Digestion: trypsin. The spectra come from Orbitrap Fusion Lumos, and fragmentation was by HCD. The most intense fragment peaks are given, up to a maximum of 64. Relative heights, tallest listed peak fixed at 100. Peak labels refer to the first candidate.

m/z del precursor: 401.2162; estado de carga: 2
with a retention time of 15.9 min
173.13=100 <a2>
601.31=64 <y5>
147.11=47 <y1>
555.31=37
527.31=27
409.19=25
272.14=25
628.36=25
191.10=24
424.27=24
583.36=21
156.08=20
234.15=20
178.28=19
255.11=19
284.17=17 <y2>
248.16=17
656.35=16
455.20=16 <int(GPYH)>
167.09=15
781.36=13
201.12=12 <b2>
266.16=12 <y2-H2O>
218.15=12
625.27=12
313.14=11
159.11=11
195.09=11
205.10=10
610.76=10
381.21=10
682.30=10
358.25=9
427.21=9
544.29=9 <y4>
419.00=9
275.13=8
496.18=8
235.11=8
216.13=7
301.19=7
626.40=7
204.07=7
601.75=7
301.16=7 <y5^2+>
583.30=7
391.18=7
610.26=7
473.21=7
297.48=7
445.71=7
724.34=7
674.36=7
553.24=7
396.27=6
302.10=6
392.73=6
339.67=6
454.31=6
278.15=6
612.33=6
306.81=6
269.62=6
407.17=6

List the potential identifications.
SLGPYHK [85%]; else other [15%]
Likely also present: DRHESVGHGEDFSK, 4+, precursor 400.68. Ions: y2 234.15, b2 272.14, y3 381.21, b3 409.19, b5 625.27, b6 724.34, b7 781.36